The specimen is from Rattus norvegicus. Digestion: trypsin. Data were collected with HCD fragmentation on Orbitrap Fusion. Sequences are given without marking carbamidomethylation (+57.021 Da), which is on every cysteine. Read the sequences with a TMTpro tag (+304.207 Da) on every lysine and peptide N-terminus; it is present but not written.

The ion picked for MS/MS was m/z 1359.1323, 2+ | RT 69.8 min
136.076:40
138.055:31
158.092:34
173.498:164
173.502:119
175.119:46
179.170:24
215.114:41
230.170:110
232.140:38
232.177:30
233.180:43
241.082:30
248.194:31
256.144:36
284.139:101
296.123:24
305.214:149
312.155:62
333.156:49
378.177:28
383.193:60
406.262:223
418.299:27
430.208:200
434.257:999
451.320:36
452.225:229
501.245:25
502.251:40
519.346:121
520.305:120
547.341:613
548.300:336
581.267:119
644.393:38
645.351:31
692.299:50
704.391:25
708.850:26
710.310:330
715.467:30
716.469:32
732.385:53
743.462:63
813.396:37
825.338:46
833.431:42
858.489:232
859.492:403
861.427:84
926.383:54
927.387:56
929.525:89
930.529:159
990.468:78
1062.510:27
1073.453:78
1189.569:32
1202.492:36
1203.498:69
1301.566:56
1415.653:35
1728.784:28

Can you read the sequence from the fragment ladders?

The precursor m/z of 1359.1323 at charge 2+ translates to a neutral mass of 2716.250 Da.

Starting from water plus a proton (19.018), the y series reads from the C-terminus:
y1 175.119: +156.101 = R
y2 232.140: +57.021 = G
y4 452.225: +220.085 = a gap consistent with G + Y
y5 581.267: +129.042 = E
y6 710.310: +129.043 = E
y7 825.338: +115.028 = D
y8 926.383: +101.045 = T
y9 1073.453: +147.070 = F
y10 1202.492: +129.039 = E
y11 1301.566: +99.074 = V
MH+ - last y ion: 1415.69 = a gap (residues unknown)

In the b series, reading runs from the N-terminus and begins at a proton (1.007):
b1 434.257: +433.250 = E with the terminal +304.21
b2 548.300: +114.043 = N
b3 645.351: +97.051 = P
b4 732.385: +87.034 = S
b5 861.427: +129.042 = E
b6 990.468: +129.041 = E
b8 1189.569: +199.101 = a gap consistent with A + Q

Given the precursor mass, the b ion at 1189.569 and the y ion at 1301.566 break bonds that are 227.13 apart: a gap consistent with A + R, or L/I + N, or Q + V

Reading, N- to C-terminus: ENPSEE<199.101><227.13>VEFTDEE<220.085>GR (unresolved stretches are given as masses).

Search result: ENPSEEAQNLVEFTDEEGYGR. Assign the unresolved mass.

- AQ: calculated 199.096, observed 199.101
- NL: calculated 227.127, observed 227.13
- GY: calculated 220.085, observed 220.085
Peptide mass: 2716.242 Da (calculated).

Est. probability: 99%
Peak identities: b1 434.257; b2 548.300; y6 710.310; y4 452.225; a1 406.262; intact tag 305.214; a2 520.305; y5 581.267; b5 861.427; b6 990.468; y9 1073.453; y8 isotope 927.387; y11 1301.566; y8 926.383; b4 732.385; y6-H2O 692.299; y7 825.338; y1 175.119; a5 833.431; y2-NH3 215.114; immonium Y 136.076; y2 232.140; y10 1202.492; y1-NH3 158.092; b8 1189.569; b3 645.351; y3-NH3 378.177; a4 704.391